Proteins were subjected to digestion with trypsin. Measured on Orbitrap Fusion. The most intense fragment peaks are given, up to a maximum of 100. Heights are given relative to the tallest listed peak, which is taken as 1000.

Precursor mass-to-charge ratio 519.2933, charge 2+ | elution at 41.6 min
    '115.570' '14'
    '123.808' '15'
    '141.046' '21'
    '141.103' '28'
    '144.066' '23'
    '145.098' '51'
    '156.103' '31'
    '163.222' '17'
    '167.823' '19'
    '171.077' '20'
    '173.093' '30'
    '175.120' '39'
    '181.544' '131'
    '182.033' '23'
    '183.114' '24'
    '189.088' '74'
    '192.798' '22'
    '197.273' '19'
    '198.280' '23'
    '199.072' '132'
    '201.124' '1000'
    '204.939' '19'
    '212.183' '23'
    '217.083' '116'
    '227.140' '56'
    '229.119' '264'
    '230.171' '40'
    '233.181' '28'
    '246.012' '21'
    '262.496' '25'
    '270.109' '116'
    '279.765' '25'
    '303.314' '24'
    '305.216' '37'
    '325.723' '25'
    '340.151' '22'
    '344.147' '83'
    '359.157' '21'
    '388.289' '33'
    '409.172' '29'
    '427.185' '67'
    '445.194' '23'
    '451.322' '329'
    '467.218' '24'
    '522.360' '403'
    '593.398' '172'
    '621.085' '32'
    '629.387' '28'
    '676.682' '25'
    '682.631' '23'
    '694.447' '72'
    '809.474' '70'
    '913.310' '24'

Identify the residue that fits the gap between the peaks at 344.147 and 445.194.
Spacing 101.047 -> threonine (T), residue mass 101.048.

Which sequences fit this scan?
DIDTAAK(tmtpro)
Match probability: 98%

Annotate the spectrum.
201.124 -> a2 | 522.360 -> y2 | 451.322 -> y1 | 229.119 -> b2 | 593.398 -> y3 | 199.072 -> int DT-H2O | 217.083 -> int DT | 344.147 -> b3 | 189.088 -> int DT-CO | 694.447 -> y4 | 809.474 -> y5 | 427.185 -> b4-H2O | 145.098 -> int TA-CO | 305.216 -> intact tag | 173.093 -> int TA | 445.194 -> b4 | 359.157 -> int DTAA